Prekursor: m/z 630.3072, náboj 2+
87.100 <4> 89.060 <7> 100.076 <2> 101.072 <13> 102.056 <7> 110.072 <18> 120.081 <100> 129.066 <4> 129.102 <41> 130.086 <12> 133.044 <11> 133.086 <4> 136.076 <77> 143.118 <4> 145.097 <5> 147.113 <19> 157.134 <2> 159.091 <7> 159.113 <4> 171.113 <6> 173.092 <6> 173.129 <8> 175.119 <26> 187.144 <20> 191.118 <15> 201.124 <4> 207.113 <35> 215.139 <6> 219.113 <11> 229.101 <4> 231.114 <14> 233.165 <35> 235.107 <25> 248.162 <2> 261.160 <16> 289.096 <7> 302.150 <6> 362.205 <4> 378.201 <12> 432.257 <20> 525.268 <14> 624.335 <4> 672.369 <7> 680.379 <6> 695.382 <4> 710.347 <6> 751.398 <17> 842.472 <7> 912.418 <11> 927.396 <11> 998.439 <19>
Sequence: YALGC(cam)AVFSGSK
Confidence: confident
PTMs: carbamidomethylation on C5; Molecular formula: C56H86N14O17S; Theoretical neutral mass: 1258.6016 Da; Matched intensity: 52%; Backbone bonds with an ion: 7 of 11; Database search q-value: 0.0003; Observed mass: 1258.600 Da; Residues whose order the peaks leave open: Y1-A2, G4-C5, S9-S11
Interpreted peaks:
m/z 147.113: y1
m/z 378.201: y4
m/z 525.268: y5
m/z 624.335: y6
m/z 695.382: y7
m/z 912.418: y9
m/z 235.107: b2
m/z 129.102: y1-H2O
m/z 130.086: y1-NH3
m/z 207.113: a2
m/z 143.118: internal-LG-CO
m/z 171.113: internal-LG
m/z 289.096: internal-GC(cam)A
m/z 120.081: F immonium
m/z 133.044: C(cam) immonium
m/z 136.076: Y immonium
Another precursor seems to contribute: LFAGC(cam)YDGSLR [z=2] - y1 175.119, b2 261.160, y4 432.257, y6 710.347, y8 927.396, y9 998.439

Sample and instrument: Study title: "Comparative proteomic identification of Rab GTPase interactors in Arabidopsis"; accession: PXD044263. Source organism: Arabidopsis thaliana. The sample: strain: Col-0; material: roots; treatment: naphthyl acetic acid; dose: 5 µM; time: 3 days after treatment (17 days growth); medium: 0.3x Murashige and Skoog, 1% sucrose, liquid; extract: anti-GFP co-immunoprecipitation of crosslinked microsomes. Proteins were subjected to digestion with trypsin. Data acquired on Q Exactive.